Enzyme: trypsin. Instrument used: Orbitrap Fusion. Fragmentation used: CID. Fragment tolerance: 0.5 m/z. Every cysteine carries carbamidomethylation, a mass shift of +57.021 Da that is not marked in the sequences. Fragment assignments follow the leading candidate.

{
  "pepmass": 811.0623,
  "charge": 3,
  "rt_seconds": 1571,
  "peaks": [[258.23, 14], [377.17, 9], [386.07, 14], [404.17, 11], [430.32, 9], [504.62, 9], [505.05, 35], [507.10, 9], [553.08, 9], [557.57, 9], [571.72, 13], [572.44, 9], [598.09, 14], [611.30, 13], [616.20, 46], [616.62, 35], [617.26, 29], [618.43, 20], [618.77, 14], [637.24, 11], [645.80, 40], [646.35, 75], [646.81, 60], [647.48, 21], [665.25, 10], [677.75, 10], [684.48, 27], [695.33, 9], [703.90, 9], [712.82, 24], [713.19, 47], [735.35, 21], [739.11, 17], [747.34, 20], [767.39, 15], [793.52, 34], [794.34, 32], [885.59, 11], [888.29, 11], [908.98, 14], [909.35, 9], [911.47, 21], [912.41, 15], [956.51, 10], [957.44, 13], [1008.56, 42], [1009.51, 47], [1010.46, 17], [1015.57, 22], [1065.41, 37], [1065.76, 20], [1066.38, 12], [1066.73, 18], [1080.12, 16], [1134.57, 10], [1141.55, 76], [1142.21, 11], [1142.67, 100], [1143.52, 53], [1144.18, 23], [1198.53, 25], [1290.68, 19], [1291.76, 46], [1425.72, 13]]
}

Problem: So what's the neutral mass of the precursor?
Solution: 2430.165 Da, i.e. (m/z − 1.00728) × 3.

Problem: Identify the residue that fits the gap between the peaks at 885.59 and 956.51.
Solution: The step is 70.92; alanine (A) has residue mass 71.04 and matches it.

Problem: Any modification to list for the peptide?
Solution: Modifications to report: none.

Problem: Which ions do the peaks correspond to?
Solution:
mz,ion
258.23,b4++ or y2-NH3
386.07,b3 or y3-H2O
404.17,y3
505.05,y9++
571.72,b14++
572.44,b5 or b20+++
616.20,y5
645.80,y12++
712.82,b17++
885.59,b10
911.47,y8
912.41,y8 13C
956.51,b11
957.44,b22++
1008.56,y9
1065.41,y10
1141.55,b14
1290.68,y12

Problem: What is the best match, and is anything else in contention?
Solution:
1) KKEEGGGAGAAGGAPQGPPPTPDEQK	high, 98%

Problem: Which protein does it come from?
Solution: PH domain-containing protein (AB1Y20_016544, A0AB34IDU8), residues 278 to 303.

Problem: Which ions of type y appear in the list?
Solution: y3, y5, y8, y9, y10 and y12.

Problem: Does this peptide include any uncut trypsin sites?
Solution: 2, C-terminal to K1 and K2.